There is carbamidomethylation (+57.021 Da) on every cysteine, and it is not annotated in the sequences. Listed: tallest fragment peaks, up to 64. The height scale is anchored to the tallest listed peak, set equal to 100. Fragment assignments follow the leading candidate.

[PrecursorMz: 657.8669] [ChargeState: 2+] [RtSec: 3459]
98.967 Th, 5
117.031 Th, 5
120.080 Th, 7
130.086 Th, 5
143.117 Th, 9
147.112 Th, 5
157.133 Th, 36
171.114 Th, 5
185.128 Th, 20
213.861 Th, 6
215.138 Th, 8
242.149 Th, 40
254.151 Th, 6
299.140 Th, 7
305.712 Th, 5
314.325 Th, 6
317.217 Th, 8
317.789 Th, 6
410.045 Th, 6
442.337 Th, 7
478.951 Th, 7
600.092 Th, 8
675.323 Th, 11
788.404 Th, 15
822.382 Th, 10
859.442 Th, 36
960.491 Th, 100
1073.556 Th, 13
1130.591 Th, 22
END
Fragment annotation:
y1 +K 147.112
y3 +GL 317.217
y6 +DQD 675.323
y7 +I 788.404
y8 +A 859.442
y9 +T 960.491
y10 +L 1073.556
y11 +G 1130.591
b2 +AL 185.128
b3 +G 242.149
y1-NH3 130.086
a2 157.133
int LT 215.138
Candidates, best first:
1. ALGLTAIDQDGLK - 99%
Intensity explained: 75%; Bonds covered: 8 of 12; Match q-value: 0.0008; Precursor neutral mass: 1313.719 Da

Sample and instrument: The sample analysed here came from Paramecium tetraurelia. enzyme=trypsin. Tandem mass spectra were obtained on timsTOF Pro 2.